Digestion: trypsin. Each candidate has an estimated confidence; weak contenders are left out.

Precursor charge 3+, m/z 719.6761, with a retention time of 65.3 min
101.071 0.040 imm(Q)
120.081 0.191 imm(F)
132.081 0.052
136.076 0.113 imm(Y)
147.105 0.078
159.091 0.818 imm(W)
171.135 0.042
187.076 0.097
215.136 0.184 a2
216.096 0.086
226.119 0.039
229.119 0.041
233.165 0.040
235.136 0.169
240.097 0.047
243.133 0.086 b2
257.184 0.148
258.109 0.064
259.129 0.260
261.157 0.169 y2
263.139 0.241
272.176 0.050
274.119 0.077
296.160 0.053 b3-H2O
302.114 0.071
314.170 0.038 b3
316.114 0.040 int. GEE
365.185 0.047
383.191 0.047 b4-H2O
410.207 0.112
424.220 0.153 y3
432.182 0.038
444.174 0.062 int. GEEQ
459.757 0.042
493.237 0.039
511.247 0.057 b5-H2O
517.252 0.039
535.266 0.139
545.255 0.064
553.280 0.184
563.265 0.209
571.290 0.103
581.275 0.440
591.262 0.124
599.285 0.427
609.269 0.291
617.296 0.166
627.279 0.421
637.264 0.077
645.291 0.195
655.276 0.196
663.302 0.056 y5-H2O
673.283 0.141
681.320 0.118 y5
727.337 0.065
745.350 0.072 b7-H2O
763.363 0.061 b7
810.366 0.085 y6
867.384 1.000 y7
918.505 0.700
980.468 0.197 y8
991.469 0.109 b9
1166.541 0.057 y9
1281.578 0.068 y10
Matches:
- ELASQSFIDWIGEEQYNK - 0.99
Modifications: none
Precursor mass error: +0.1 ppm
Backbone bonds with an ion: 11 of 17
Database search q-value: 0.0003
Neutral mass: 2156.006 Da
Order not fixed by the main ion series: E1-L2, S4-F7, E14-Q15, N17-K18